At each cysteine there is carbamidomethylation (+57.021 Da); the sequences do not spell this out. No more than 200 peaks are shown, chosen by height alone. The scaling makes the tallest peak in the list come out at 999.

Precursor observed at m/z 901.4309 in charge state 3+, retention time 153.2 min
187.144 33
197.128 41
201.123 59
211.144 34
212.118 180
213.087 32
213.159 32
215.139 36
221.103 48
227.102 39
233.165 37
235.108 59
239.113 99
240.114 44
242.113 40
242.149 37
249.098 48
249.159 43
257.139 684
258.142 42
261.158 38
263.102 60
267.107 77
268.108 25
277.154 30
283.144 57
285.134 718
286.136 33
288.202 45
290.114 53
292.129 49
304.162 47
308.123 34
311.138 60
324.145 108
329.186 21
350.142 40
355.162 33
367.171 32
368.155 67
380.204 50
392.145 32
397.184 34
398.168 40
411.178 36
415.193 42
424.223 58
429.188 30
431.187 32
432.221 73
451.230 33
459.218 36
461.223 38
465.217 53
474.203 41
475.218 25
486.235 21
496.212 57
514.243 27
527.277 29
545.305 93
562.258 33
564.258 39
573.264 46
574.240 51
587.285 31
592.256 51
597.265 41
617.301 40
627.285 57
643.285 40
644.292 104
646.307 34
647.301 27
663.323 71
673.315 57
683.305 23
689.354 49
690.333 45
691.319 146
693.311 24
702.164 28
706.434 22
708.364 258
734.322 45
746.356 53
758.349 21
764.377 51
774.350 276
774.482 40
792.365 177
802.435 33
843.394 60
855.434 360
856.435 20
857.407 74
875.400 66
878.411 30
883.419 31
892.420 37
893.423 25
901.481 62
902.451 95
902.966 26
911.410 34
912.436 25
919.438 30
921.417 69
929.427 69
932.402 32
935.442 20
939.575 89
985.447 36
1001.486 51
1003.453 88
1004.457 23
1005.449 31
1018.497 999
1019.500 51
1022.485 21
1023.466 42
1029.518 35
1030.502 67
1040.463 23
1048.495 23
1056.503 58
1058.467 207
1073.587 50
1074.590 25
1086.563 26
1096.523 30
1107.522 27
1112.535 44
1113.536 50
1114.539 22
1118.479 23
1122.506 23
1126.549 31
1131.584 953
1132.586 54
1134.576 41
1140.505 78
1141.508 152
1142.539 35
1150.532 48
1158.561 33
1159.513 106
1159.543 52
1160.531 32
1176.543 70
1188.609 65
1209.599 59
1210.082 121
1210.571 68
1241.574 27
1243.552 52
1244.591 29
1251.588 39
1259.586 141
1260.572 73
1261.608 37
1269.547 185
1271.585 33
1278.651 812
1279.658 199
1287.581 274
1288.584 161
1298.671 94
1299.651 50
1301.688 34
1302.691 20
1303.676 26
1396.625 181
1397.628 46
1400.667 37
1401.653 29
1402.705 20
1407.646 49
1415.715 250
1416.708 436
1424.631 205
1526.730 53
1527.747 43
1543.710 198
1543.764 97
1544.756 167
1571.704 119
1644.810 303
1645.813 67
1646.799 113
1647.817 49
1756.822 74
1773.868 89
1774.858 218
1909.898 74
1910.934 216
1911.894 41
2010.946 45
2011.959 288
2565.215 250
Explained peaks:
internal VT 201.123
internal TH-H2O 221.103
internal FI-CO 233.165
internal TH 239.113
internal LQ 242.149
internal HE-H2O 249.098
internal IY-CO 249.159
a2 257.139
a2 M+1 258.142
internal FI 261.158
internal HE 267.107
internal HE M+1 268.108
internal IY 277.154
internal YF-CO 283.144
b2 285.134
b2 M+1 286.136
internal GSY-H2O 290.114
internal FGS 292.129
y2 304.162
internal GSY 308.123
internal YF 311.138
b3-H2O 324.145
internal TQH 367.171
internal THE 368.155
b4-H2O 411.178
y3-NH3 415.193
internal FIY 424.223
b4 429.188
y3 432.221
b8++ 465.217
internal YFY 474.203
internal HETQ 496.212
internal TQHF 514.243
y4 545.305
a5 564.258
b5-H2O 574.240
internal IYFY 587.285
b5 592.256
b11++ 644.292
a6 663.323
b6-H2O 673.315
b6 691.319
y5 708.364
a7 764.377
b7-H2O 774.350
b7 792.365
y6 855.434
y6 M+1 856.435
b8-H2O 911.410
b8 929.427
y7 1018.497
y7 M+1 1019.500
b9-H2O 1040.463
b9 1058.467
y8 1131.584
y8 M+1 1132.586
b10-H2O 1141.508
b10 1159.513
a11 1259.586
y9 1278.651
y9 M+1 1279.658
b11 1287.581
b11 M+1 1288.584
y10 1415.715
b12 1424.631
y11-NH3 1526.730
a13 1543.710
y11 1543.764
y11 M+1 1544.756
b13 1571.704
y12 1644.810
y12 M+1 1645.813
y13-NH3 1756.822
y13 1773.868
y14 1910.934
y15 2011.959
y20 2565.215
Plausible peptides:
1. HFGSYVTHETQHFIYFYLQER (99%)
Molecular formula: C128H172N32O34 | Precursor error: -0.2 ppm | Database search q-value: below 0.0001 | Protein match: Probable dynein light chain (Q94748) | Location: 61-81 | Species: Schistosoma mansoni | Precursor neutral mass: 2701.271 Da

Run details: Taxonomy: Schistosoma mansoni. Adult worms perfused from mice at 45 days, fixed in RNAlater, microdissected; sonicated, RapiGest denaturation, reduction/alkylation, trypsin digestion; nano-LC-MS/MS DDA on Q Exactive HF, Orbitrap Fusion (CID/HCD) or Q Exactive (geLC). Conditions of this sample: material: male head; time: adult, 45 days after mouse infection; sex: male. Enzyme used for proteolysis: trypsin.